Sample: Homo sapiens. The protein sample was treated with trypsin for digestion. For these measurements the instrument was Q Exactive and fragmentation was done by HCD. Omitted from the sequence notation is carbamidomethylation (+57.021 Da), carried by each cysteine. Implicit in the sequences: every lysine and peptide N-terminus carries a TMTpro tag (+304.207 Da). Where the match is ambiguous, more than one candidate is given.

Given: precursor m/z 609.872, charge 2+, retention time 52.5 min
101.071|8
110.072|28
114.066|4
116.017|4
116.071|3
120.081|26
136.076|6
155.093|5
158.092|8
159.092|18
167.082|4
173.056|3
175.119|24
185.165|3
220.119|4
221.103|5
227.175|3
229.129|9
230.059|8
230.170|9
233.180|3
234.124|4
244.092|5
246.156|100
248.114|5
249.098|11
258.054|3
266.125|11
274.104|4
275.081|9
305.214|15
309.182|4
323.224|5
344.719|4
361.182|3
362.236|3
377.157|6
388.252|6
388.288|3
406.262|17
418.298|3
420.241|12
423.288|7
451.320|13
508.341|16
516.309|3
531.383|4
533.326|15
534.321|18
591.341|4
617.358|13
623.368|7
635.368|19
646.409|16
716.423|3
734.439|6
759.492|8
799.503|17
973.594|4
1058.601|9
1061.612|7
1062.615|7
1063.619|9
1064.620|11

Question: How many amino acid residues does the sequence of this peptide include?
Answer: 8 amino acid residues.

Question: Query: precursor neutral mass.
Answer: Result 1217.729 Da; calc: (m/z − 1.00728) × 2.

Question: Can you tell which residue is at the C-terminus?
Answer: Arginine (R)

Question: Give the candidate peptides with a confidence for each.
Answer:
- DLILVDAR 99%

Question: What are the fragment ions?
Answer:
- 246.156: y2
- 175.119: y1
- 799.503: y7
- 646.409: b3
- 533.326: b2
- 305.214: tag ion
- 420.241: b1
- 229.129: y2-17
- 158.092: y1-17
- 759.492: b4
- 973.594: b6
- 361.182: y3